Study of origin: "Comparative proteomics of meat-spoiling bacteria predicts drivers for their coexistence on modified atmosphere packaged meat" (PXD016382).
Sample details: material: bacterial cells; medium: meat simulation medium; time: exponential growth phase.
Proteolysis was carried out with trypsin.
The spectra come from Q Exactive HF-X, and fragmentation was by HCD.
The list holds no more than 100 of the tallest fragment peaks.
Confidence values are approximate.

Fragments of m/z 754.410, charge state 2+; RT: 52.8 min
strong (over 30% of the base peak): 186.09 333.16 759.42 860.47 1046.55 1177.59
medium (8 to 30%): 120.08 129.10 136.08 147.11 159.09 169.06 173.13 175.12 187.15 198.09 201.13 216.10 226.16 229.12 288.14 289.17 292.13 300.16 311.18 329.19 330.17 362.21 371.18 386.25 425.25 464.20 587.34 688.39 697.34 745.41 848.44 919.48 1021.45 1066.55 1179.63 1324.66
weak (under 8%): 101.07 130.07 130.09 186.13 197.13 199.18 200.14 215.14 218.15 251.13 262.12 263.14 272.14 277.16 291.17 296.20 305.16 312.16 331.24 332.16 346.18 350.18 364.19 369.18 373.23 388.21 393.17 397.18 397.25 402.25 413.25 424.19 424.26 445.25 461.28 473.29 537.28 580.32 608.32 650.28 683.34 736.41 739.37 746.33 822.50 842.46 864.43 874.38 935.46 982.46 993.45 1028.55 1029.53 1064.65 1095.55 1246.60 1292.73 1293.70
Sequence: QSILFAGC(+57.02)GLVAGSK (confidence 0.99)
Elemental formula: C66H110N18O20S
Neutral mass: 1506.805 Da
Ion assignments: 101.07 = a(1) | 120.08 = immonium F | 129.10 = y(1)-H2O | 130.09 = y(1)-NH3 | 147.11 = y(1) | 198.09 = b(2)-H2O | 216.10 = b(2) | 291.17 = y(3) | 311.18 = b(3)-H2O | 329.19 = b(3) | 362.21 = y(4) | 424.26 = b(4)-H2O | 425.25 = b(4)-NH3 | 461.28 = y(5) | 745.41 = precursor-H2O++ | 848.44 = y(9) | 919.48 = y(10) | 1029.53 = b(10)-H2O | 1066.55 = y(11) | 1179.63 = y(12) | 1292.73 = y(13)